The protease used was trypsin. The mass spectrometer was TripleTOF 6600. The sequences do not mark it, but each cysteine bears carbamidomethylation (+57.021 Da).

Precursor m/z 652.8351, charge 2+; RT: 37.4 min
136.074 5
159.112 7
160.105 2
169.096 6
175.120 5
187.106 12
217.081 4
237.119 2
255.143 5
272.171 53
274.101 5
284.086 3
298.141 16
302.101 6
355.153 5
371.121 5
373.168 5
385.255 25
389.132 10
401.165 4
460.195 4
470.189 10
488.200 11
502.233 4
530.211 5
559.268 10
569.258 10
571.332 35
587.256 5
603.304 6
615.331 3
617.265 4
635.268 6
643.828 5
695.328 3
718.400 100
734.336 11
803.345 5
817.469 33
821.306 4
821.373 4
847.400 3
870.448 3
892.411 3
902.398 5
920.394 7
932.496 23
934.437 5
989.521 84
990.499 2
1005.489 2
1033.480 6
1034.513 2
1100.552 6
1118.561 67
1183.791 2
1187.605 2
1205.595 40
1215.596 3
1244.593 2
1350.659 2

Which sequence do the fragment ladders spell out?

The precursor ion at m/z 652.8351 carries charge 2+, so its neutral mass is 1303.656 Da.

From the C-terminus, the y series, with water plus one proton (19.018) as its origin:
y1 175.120: +156.102 = R
y2 272.171: +97.051 = P
y3 385.255: +113.084 = L/I
y4 571.332: +186.077 = W
y5 718.400: +147.068 = F
y6 817.469: +99.069 = V
y7 932.496: +115.027 = D
y8 989.521: +57.025 = G
y9 1118.561: +129.040 = E
y10 1205.595: +87.034 = S
Delta (MH+ - last y): 99.07 = V

b series, read from the N-terminus, starting from a proton (1.007):
b 187.106: +186.099 = maybe W, or S + V; order not shown
b 373.168: +186.062 = maybe W, or A + D, or E + G; order not shown
b 488.200: +115.032 = D
b 587.256: +99.056 = V
b 734.336: +147.080 = F
b 1033.480: +299.144 = maybe L/I + W; order not shown
Between the last b ion and the whole peptide (MH+ - H2O): 253.17 = maybe P + R; order not shown

Peptide: VSEGDVFWIPR | calculated mass: 1303.656 Da. The masses do not tell L from I, so that choice is not read from the ladders.

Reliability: 0.99
Peak annotations: a2 159.11, b2-H2O 169.10, y1 175.12, b2 187.11, int SE 217.08, y2-NH3 255.14, y2 272.17, int SEG 274.10, b3-H2O 298.14, b4 373.17, y3 385.26, int SEGD 389.13, int EGDV 401.17, b5-H2O 470.19, b5 488.20, a6 559.27, b6-H2O 569.26, y4 571.33, b6 587.26, y10 2+ 603.30, parent-H2O 2+ 643.83, y5 718.40, b7 734.34, y6 817.47, b8-H2O 902.40, y7 932.50, y8 989.52, b9 1033.48, y9-H2O 1100.55, y9 1118.56, y10 1205.60